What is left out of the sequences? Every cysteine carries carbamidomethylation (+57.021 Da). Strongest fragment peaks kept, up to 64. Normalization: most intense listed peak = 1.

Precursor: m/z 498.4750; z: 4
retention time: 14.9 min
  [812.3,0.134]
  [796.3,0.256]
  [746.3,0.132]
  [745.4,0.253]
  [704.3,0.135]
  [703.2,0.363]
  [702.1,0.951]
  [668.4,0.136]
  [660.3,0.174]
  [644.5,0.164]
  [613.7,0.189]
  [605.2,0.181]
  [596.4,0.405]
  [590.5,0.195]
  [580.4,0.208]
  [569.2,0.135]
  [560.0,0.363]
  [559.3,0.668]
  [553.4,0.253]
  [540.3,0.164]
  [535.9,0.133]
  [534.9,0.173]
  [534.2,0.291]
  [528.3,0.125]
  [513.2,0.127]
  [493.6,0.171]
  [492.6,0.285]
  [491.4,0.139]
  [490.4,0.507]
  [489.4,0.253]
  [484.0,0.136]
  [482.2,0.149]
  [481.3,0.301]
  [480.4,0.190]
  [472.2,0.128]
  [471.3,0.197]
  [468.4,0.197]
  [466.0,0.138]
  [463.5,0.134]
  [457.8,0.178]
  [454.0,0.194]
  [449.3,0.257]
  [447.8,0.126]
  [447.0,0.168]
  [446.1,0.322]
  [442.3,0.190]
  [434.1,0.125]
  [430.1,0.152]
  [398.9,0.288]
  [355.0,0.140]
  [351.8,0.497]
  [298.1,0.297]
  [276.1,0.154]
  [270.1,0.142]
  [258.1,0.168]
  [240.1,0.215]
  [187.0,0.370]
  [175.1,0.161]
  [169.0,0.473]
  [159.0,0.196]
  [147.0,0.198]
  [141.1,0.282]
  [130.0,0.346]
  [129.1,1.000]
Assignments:
129.1 y1-H2O+
147.0 y1+
159.0 a2+
169.0 b2-H2O+
187.0 b2+
276.1 y2+
298.1 b3-H2O+
351.8 y6++
355.0 b4-H2O+
534.2 y4+
559.3 y15+++
580.4 y10++
605.2 y5+
644.5 y11++
702.1 y6+ or y12++
745.4 y13++
812.3 y7-H2O+
Leading candidate: EGEGESDKAEEKPAEEEK - 99%
Modified residues: none
Molecular formula: C80H127N21O38
Calculated mass: 1989.8651 Da
Mass error: +2.9 ppm
Explained intensity: 39%
Bonds covered: 10 of 17
Protein: Failed axon connections protein (A0A913XQ18)
Taxon: Exaiptasia diaphana
Order not fixed by the main ion series: E1-G2, G4-E5, S6-D7, A9-K12

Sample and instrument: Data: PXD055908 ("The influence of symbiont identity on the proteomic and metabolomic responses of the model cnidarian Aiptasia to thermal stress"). The sample is from Exaiptasia diaphana. Sample conditions: material: host tissue fraction (symbionts removed). Proteins were cut into peptides with trypsin. How were the spectra acquired? On Orbitrap Fusion Lumos, using HCD. Fragment tolerance: 0.5 m/z.